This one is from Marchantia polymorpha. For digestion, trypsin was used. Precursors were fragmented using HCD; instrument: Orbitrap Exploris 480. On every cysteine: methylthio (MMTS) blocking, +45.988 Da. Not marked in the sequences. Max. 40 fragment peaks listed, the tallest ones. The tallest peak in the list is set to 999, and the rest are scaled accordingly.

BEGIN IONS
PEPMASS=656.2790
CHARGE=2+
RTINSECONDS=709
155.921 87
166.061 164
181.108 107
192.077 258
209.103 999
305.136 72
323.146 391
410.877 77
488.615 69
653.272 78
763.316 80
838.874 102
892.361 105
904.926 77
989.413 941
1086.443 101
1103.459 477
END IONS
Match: AHNPEENEESR, high, 90%
Modified residues: none; Explained intensity: 76%; Bonds covered: 4 of 10; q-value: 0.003; Protein's organism: Marchantia polymorpha; Precursor neutral mass: 1310.543 Da
Marked peaks: a2 = 181.108; b2 = 209.103; b3-H2O = 305.136; b3 = 323.146; y6 = 763.316; y7 = 892.361; y8 = 989.413; y9 = 1103.459